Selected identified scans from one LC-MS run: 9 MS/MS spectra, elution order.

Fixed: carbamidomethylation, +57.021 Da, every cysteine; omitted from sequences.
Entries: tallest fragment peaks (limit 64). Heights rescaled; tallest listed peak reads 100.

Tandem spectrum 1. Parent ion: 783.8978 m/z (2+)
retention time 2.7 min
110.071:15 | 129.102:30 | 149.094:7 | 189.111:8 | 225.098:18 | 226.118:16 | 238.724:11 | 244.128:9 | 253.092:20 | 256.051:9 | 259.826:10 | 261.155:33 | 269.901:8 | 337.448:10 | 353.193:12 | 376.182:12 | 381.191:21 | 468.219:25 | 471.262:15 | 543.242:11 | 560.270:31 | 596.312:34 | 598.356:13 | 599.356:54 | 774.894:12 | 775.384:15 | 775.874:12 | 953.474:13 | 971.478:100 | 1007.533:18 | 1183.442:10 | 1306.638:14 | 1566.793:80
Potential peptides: {"KDHSKPISNPSDNK": "99%"}
Mods: none
Formula: C65H107N21O24
Monoisotopic mass: 1565.7798 Da
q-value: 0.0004
Assignments:
m/z 110.07: imm. H
m/z 129.10: y(1)-H2O
m/z 225.10: int(HS)
m/z 226.12: b(2)-H2O
m/z 244.13: b(2)
m/z 253.09: int(DH)
m/z 261.16: y(2)
m/z 353.19: a(3)
m/z 376.18: y(3)
m/z 381.19: b(3)
m/z 468.22: b(4)
m/z 543.24: y(5)-NH3
m/z 560.27: y(5)
m/z 596.31: b(5)
m/z 774.89: precursor-H2O++
m/z 775.38: precursor-NH3++
m/z 953.47: y(9)-H2O
m/z 971.48: y(9)
m/z 1007.53: b(9)
m/z 1306.64: b(12)
m/z 1566.79: precursor

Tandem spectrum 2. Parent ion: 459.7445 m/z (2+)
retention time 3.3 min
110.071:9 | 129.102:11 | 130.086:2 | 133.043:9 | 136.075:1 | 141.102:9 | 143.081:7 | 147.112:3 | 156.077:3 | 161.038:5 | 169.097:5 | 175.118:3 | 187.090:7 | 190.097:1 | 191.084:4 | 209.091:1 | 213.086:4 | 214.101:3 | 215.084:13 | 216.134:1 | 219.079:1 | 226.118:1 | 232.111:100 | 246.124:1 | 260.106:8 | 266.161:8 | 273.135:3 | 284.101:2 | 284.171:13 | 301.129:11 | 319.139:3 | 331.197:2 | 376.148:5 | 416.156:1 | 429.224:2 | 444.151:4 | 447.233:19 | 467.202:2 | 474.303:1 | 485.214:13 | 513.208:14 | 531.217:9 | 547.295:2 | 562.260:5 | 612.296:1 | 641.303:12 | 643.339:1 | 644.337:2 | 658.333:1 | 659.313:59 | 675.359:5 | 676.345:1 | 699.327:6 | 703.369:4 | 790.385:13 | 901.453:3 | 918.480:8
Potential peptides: {"KDQCLVR": "90%"}
Mods: only the fixed ones
Formula: C37H67N13O12S
Monoisotopic mass: 917.4753 Da
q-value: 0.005
Assignments:
m/z 133.04: imm. C(cam)
m/z 175.12: y(1)
m/z 216.13: a(2)
m/z 226.12: b(2)-H2O
m/z 547.30: y(4)
m/z 658.33: y(5)-NH3
m/z 675.36: y(5)
m/z 790.39: y(6)
m/z 918.48: precursor

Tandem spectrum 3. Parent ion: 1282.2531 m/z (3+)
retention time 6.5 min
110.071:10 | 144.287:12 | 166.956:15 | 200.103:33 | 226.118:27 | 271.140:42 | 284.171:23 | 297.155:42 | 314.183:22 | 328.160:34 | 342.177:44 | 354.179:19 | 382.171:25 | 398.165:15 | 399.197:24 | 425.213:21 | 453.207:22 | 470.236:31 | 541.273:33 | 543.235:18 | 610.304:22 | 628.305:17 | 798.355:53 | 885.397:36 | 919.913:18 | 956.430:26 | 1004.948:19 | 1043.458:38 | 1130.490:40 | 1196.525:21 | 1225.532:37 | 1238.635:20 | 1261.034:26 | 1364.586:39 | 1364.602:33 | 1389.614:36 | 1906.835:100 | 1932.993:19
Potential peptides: {"AAAGAQASQAQLGEAAGPASETPAGTESPHSSASPCQEHK": "90%"}
Mods: only the fixed ones
Formula: C156H246N50O62S
Monoisotopic mass: 3843.7354 Da
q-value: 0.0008
Assignments:
m/z 110.07: imm. H
m/z 200.10: int(AQ)
m/z 226.12: int(AGP)
m/z 271.14: b(4)
m/z 284.17: y(2)
m/z 297.16: int(AAGP)
m/z 314.18: a(5)
m/z 328.16: int(QAQ)
m/z 342.18: b(5)
m/z 453.21: b(6)-NH3
m/z 470.24: b(6)
m/z 541.27: b(7)
m/z 628.31: b(8)
m/z 798.36: y(6)
m/z 885.40: y(7)
m/z 956.43: y(8)
m/z 1043.46: y(9)
m/z 1130.49: y(10)
m/z 1196.53: y(23)++
m/z 1364.60: y(12)
m/z 1906.84: y(18)

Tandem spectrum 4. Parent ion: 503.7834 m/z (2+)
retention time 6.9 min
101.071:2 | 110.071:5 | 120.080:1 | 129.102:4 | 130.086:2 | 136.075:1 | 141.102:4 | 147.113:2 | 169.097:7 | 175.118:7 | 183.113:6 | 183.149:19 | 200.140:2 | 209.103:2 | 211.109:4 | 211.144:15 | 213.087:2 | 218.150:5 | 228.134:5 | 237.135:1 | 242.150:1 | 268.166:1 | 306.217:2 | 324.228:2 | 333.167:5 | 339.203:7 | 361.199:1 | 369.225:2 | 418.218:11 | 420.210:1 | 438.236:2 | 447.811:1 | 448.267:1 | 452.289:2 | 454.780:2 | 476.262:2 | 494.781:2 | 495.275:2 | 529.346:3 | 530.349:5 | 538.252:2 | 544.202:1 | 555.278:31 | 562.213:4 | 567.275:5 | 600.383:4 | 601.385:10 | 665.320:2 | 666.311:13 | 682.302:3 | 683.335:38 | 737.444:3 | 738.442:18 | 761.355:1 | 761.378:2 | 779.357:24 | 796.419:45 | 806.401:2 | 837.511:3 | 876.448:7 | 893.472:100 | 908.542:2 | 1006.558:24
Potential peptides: {"LPLQHGWR": "99%"}
Mods: none
Formula: C47H71N15O10
Monoisotopic mass: 1005.5508 Da
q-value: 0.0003
Assignments:
m/z 101.07: imm. Q
m/z 110.07: imm. H
m/z 175.12: y(1)
m/z 183.15: a(2)
m/z 211.14: b(2)
m/z 242.15: int(LQ)
m/z 306.22: b(3)-H2O
m/z 324.23: b(3)
m/z 339.20: int(PLQ)
m/z 361.20: y(2)
m/z 418.22: y(3)
m/z 452.29: b(4)
m/z 476.26: int(PLQH)
m/z 494.78: precursor-H2O++
m/z 538.25: y(4)-NH3
m/z 555.28: y(4)
m/z 666.31: y(5)-NH3
m/z 683.34: y(5)
m/z 796.42: y(6)
m/z 876.45: y(7)-NH3
m/z 893.47: y(7)
m/z 1006.56: precursor

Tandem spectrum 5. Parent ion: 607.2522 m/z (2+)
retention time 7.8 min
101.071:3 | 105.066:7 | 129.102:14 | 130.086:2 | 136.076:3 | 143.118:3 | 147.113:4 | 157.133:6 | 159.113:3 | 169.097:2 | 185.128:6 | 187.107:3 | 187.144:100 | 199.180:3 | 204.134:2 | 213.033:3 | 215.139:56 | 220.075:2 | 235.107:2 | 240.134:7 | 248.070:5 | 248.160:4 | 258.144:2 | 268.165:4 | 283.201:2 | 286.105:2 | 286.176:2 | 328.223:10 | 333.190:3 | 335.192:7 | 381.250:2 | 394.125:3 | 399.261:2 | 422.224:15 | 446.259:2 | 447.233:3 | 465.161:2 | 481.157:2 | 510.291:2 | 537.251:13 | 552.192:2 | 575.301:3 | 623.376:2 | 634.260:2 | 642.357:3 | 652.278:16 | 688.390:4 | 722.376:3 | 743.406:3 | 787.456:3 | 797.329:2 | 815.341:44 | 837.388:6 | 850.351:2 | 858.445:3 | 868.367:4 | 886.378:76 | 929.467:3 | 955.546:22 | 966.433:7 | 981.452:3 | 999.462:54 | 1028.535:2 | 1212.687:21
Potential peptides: {"SCEDFQNWK": "90%"}
Mods: only the fixed ones
Formula: C52H72N14O18S
Monoisotopic mass: 1212.4870 Da
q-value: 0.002
Assignments:
m/z 101.07: imm. Q
m/z 129.10: y(1)-H2O
m/z 130.09: y(1)-NH3
m/z 147.11: y(1)
m/z 220.08: a(2)
m/z 248.07: b(2)
m/z 333.19: y(2)
m/z 447.23: y(3)
m/z 575.30: y(4)
m/z 722.38: y(5)
m/z 837.39: y(6)
m/z 966.43: y(7)

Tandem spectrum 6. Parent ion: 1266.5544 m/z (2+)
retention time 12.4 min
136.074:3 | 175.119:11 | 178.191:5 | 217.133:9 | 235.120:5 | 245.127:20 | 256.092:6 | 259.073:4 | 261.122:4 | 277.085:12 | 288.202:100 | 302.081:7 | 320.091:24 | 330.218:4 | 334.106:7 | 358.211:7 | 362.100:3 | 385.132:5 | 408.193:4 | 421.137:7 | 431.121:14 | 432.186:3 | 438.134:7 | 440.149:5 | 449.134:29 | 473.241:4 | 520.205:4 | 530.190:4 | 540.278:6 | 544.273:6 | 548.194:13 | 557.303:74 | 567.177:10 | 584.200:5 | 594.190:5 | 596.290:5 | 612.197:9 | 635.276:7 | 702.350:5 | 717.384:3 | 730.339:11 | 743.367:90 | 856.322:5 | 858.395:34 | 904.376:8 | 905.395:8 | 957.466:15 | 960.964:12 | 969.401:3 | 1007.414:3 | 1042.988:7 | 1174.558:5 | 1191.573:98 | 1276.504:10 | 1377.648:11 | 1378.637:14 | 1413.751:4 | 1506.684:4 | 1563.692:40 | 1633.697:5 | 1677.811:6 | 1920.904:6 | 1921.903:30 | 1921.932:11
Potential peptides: {"DGM(ox)EYPFIGEGEPHVDGEPGDLR": "99%"}
Mods: oxidation on M3
Formula: C109H158N28O40S
Monoisotopic mass: 2531.0911 Da
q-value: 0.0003
Assignments:
m/z 136.07: imm. Y
m/z 175.12: y(1)
m/z 217.13: int(PF-CO)
m/z 235.12: int(PH)
m/z 245.13: int(PF)
m/z 256.09: b(3)-CH4SO
m/z 259.07: int(M(ox)E-H2O)
m/z 261.12: int(YP)
m/z 277.09: int(M(ox)E)
m/z 288.20: y(2)
m/z 302.08: b(3)-H2O
m/z 320.09: b(3)
m/z 334.11: int(GM(ox)E)
m/z 358.21: int(PFI)
m/z 385.13: b(4)-CH4SO
m/z 408.19: int(YPF)
m/z 421.14: a(4)
m/z 431.12: b(4)-H2O
m/z 440.15: int(M(ox)EY)
m/z 449.13: b(4)
m/z 540.28: y(5)-NH3
m/z 544.27: int(PFIGE)
m/z 548.19: b(5)-CH4SO
m/z 557.30: y(5)
m/z 584.20: a(5)
m/z 594.19: b(5)-H2O
m/z 596.29: y(11)++
m/z 612.20: b(5)
m/z 635.28: int(PHVDGE)
m/z 743.37: y(7)
m/z 856.32: b(7)
m/z 858.40: y(8)
m/z 957.47: y(9)
m/z 960.96: y(18)++
m/z 969.40: b(8)
m/z 1191.57: y(11)
m/z 1377.65: y(13)
m/z 1506.68: y(14)
m/z 1563.69: y(15)
m/z 1920.90: y(18)

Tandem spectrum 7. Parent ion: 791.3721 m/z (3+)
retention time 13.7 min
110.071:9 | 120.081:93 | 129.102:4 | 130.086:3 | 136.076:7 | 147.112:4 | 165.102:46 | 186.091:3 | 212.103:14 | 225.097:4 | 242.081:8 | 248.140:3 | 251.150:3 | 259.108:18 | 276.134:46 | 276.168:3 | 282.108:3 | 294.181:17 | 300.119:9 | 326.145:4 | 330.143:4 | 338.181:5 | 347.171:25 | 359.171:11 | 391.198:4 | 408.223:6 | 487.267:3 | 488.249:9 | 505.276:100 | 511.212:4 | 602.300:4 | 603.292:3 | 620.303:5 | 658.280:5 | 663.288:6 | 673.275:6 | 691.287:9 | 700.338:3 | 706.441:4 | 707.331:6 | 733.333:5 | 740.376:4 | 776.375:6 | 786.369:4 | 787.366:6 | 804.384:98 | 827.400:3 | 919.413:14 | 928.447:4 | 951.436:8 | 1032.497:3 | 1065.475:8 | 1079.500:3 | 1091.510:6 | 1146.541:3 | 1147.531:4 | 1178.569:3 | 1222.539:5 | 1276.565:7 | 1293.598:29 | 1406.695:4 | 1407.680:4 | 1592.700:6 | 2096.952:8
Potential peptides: {"FQAMYTSHLFNLDPSDPNFK": "99%"}
Mods: none
Formula: C109H154N26O32S
Monoisotopic mass: 2371.0943 Da
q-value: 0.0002
Assignments:
m/z 110.07: imm. H
m/z 120.08: imm. F
m/z 129.10: y(1)-H2O
m/z 130.09: y(1)-NH3
m/z 136.08: imm. Y
m/z 147.11: y(1)
m/z 212.10: int(PN)
m/z 225.10: int(SH)
m/z 248.14: a(2)
m/z 251.15: int(HL)
m/z 259.11: b(2)-NH3
m/z 276.13: b(2)
m/z 276.17: y(2)-H2O
m/z 282.11: int(DPS-H2O)
m/z 294.18: y(2)
m/z 300.12: int(DPS)
m/z 326.15: int(TSH)
m/z 330.14: b(3)-NH3
m/z 338.18: int(SHL)
m/z 347.17: b(3)
m/z 359.17: int(PNF)
m/z 391.20: y(3)-NH3
m/z 408.22: y(3)
m/z 487.27: y(4)-H2O
m/z 488.25: y(4)-NH3
m/z 505.28: y(4)
m/z 511.21: int(PSDPN)
m/z 620.30: y(5)
m/z 658.28: int(PSDPNF)
m/z 707.33: y(6)
m/z 786.37: y(7)-H2O
m/z 787.37: y(7)-NH3
m/z 804.38: y(7)
m/z 919.41: y(8)
m/z 1032.50: y(9)
m/z 1079.50: b(9)
m/z 1146.54: y(10)
m/z 1293.60: y(11)
m/z 1406.70: y(12)
m/z 2096.95: y(18)

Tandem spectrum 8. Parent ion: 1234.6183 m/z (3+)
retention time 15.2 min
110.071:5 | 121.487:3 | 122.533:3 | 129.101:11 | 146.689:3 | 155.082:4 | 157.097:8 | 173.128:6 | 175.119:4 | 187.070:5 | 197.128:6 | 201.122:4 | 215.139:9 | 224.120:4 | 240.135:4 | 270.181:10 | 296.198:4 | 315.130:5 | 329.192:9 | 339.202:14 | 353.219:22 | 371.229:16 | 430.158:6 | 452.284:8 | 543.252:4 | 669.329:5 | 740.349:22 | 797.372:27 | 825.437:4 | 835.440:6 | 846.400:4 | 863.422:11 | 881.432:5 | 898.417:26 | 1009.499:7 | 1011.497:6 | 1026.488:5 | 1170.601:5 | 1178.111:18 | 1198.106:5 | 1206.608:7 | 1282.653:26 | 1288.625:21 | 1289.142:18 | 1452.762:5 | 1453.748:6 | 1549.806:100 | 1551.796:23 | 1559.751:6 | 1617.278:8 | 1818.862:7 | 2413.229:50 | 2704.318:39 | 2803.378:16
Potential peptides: {"GVLTVDGEQVEYGPLQAQMHPGIGTLLTGPPGCPGR": "90%"}
Mods: only the fixed ones
Formula: C161H257N45O51S2
Monoisotopic mass: 3700.8342 Da
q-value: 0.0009
Assignments:
m/z 110.07: imm. H
m/z 129.10: a(2)
m/z 155.08: int(GP)
m/z 157.10: b(2)
m/z 173.13: int(TV-CO)
m/z 175.12: y(1)
m/z 187.07: int(GE)
m/z 197.13: int(LT-H2O)
m/z 201.12: int(TV)
m/z 215.14: int(LT)
m/z 270.18: b(3)
m/z 315.13: int(GEQ)
m/z 329.19: y(3)
m/z 339.20: int(PLQ)
m/z 353.22: b(4)-H2O
m/z 371.23: b(4)
m/z 430.16: int(DGEQ)
m/z 452.28: b(5)-H2O
m/z 740.35: y(7)
m/z 797.37: y(8)
m/z 881.43: b(9)-H2O
m/z 898.42: y(9)
m/z 1011.50: y(10)
m/z 1178.11: y(23)++
m/z 1198.11: y(24)-NH3++
m/z 1206.61: y(24)++
m/z 1282.65: y(13)
m/z 1452.76: y(15)
m/z 1549.81: y(16)
m/z 2704.32: y(26)
m/z 2803.38: y(27)

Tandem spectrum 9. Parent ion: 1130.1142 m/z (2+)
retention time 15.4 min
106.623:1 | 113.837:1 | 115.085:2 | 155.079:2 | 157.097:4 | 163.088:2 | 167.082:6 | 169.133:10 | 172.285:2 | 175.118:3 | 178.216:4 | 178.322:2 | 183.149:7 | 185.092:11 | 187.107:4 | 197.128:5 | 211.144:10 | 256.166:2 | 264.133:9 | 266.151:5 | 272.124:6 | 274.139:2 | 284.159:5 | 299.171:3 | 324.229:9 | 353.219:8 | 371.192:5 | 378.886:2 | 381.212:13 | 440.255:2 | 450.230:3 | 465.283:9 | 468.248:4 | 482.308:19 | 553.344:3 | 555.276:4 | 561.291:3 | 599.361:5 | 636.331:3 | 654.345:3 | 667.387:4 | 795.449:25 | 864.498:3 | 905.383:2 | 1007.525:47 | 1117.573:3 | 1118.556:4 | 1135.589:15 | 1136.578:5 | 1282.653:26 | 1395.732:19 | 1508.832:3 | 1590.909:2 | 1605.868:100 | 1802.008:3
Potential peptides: {"SVSPSPVPLLFQPDQNAPPIR": "99%"}
Mods: none
Formula: C103H163N27O30
Monoisotopic mass: 2258.2059 Da
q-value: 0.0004
Assignments:
m/z 157.10: int(SP-CO)
m/z 167.08: int(SP-H2O)
m/z 169.13: int(PV-CO)
m/z 175.12: y(1)
m/z 183.15: int(PL-CO)
m/z 185.09: int(SP)
m/z 187.11: b(2)
m/z 197.13: int(PV)
m/z 211.14: int(PL)
m/z 266.15: int(APP)
m/z 272.12: int(SPS)
m/z 274.14: b(3)
m/z 284.16: int(VSP)
m/z 324.23: int(PLL)
m/z 371.19: b(4)
m/z 381.21: int(PSPV)
m/z 465.28: y(4)-NH3
m/z 482.31: y(4)
m/z 553.34: y(5)
m/z 555.28: b(6)
m/z 636.33: b(7)-H2O
m/z 654.35: b(7)
m/z 667.39: y(6)
m/z 795.45: y(7)
m/z 1007.53: y(9)
m/z 1117.57: y(10)-H2O
m/z 1118.56: y(10)-NH3
m/z 1135.59: y(10)
m/z 1282.65: y(11)
m/z 1395.73: y(12)
m/z 1508.83: y(13)
m/z 1605.87: y(14)
m/z 1802.01: y(16)

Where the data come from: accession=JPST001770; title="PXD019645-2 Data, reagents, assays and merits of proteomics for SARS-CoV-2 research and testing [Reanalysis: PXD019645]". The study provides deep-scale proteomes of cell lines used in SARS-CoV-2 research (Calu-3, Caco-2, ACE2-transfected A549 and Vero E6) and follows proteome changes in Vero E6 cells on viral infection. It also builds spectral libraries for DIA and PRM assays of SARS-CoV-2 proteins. enzyme=trypsin. Spectra from Orbitrap Fusion Lumos.